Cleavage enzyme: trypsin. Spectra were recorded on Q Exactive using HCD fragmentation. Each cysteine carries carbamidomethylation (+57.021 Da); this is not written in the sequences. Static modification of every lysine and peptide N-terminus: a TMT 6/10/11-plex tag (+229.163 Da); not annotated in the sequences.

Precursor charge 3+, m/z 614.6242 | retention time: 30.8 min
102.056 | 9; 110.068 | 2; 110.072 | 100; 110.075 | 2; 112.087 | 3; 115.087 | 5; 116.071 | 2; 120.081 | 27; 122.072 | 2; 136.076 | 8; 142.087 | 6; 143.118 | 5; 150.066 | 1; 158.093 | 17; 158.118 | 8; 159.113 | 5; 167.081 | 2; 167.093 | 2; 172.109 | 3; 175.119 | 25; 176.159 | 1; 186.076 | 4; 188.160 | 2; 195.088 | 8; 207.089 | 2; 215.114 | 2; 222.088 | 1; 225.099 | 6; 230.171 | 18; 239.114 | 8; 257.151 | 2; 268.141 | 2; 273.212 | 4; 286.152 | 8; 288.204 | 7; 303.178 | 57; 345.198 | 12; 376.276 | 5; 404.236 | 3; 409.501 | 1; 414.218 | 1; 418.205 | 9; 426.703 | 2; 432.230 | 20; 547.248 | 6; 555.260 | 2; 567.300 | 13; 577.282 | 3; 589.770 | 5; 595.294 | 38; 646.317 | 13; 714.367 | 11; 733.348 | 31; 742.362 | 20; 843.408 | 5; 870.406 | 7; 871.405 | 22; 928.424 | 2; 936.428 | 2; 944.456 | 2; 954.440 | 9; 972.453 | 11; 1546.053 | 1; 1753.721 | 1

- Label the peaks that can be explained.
  175.12: y1, 303.18: y3, 418.21: y4, 547.25: y5, 646.32: y6, 733.35: y7, 870.41: y8, 345.20: b1, 432.23: b2, 595.29: b3, 742.36: b4, 871.41: b5, 972.45: b6, 555.26: b7²⁺, 158.09: y1-NH3, 215.11: y2-NH3, 286.15: y3-NH3, 426.70: y8-H2O²⁺, 414.22: b2-H2O, 577.28: b3-H2O, 954.44: b6-H2O, 589.77: b8-H2O²⁺, 404.24: a2, 567.30: a3, 714.37: a4, 843.41: a5, 944.46: a6, 207.09: internal HS-H2O, 225.10: internal HS, 239.11: internal TH, 102.06: imm. E, 110.07: imm. H, 112.09: imm. R-NH3, 120.08: imm. F, 136.08: imm. Y, 230.17: tag ion

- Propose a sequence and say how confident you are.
  DSYFETHSVEDAGR
Posterior probability: 99%

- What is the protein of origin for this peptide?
  Tetratricopeptide repeat protein 5 (Ttc5, Q99LG4), residues 28 to 41.